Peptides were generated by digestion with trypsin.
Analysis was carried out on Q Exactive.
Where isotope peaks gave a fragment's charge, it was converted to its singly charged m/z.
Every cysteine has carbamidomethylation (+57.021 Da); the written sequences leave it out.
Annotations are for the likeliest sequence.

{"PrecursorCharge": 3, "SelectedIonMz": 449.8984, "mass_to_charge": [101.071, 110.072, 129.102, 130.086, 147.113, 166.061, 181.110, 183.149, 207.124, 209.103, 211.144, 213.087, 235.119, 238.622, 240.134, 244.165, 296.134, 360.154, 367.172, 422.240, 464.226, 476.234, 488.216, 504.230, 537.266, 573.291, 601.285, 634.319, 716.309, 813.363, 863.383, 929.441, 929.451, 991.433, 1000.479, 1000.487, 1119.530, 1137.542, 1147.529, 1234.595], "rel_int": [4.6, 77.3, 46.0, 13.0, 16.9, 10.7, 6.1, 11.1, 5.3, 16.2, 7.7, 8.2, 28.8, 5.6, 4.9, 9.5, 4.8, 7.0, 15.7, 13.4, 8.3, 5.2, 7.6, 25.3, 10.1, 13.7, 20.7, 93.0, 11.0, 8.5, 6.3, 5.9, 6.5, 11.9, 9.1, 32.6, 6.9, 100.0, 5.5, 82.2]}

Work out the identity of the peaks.
  101.07 Q immonium
  110.07 H immonium
  129.10 y1-H2O
  130.09 y1-NH3
  147.11 y1
  181.11 int HA-CO
  183.15 a2
  207.12 int PH-CO
  209.10 int HA
  211.14 b2
  213.09 int PD
  235.12 int PH
  296.13 int HAS
  360.15 int PDF
  367.17 int HASA
  422.24 y3
  464.23 int PHASA
  488.22 int PDFQ
  537.27 y4
  601.29 b11++
  634.32 y5
  929.45 y8
  1000.49 y9
  1119.53 y10-H2O
  1137.54 y10
  1234.60 y11

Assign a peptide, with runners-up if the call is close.
IPHASAHPDFQK
Probability correct: 0.99

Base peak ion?
At m/z 1137.542 the ion is y10, which denotes the last 10 residues (HASAHPDFQK), charge 1+.

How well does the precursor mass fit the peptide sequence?
Referenced to the computed m/z of 449.8983, the error is +0.2 ppm.

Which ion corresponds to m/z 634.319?
mz=634.319; ion=y5; description=the last 5 residues (PDFQK), charge 1+

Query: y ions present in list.
y1, y3, y4, y5, y8, y9, y10 and y11.